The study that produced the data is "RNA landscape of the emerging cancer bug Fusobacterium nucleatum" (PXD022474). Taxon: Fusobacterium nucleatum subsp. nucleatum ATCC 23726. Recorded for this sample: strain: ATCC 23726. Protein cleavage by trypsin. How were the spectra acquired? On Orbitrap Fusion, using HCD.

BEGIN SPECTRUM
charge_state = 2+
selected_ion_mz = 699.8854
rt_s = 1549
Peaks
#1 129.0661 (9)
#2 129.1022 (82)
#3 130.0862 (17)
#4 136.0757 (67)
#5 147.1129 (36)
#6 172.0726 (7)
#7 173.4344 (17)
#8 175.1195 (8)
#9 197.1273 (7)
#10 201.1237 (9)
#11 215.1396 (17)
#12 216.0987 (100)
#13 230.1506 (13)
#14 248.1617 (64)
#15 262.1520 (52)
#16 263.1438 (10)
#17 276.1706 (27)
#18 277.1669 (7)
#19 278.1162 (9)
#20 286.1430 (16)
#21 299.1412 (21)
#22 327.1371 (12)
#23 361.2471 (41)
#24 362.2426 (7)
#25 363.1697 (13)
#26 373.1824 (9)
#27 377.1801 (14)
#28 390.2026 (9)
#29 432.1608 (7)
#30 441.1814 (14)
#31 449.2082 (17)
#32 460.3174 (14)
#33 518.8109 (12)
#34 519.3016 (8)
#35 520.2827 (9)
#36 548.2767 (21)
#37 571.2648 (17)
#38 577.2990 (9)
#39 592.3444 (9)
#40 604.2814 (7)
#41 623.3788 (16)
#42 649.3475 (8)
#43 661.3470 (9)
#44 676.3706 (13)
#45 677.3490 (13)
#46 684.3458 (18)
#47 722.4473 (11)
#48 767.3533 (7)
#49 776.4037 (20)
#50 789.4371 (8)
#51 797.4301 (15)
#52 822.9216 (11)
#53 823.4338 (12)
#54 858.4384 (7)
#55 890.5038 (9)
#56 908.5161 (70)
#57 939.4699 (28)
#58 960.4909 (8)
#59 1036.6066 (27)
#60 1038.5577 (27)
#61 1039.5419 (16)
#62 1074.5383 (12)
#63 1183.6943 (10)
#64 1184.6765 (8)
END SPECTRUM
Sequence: TNFKGEVYVLTK, 0.99
Mods: none | Calculated mass: 1397.7555 Da | Intensity explained: 62% | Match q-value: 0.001 | From protein: Elongation factor Tu (tuf, Q8R603) | Organism: Fusobacterium nucleatum | Observed mass: 1397.756 Da | Termini: one end was not made by the enzyme | Residues whose order the peaks leave open: T1-N2
Peak labels: 129.1022 is y1-H2O, 130.0862 is y1-NH3, 136.0757 is immonium Y, 147.1129 is y1, 215.1396 is internal LT, 216.0987 is b2, 230.1506 is y2-H2O, 248.1617 is y2, 276.1706 is internal FK, 286.1430 is internal GEV, 361.2471 is y3, 363.1697 is b3, 449.2082 is internal GEVY, 460.3174 is y4, 518.8109 is y9(2+), 548.2767 is b5, 592.3444 is y10(2+), 623.3788 is y5, 722.4473 is y6, 776.4037 is b7, 890.5038 is y8-H2O, 908.5161 is y8, 939.4699 is b8, 1036.6066 is y9, 1183.6943 is y10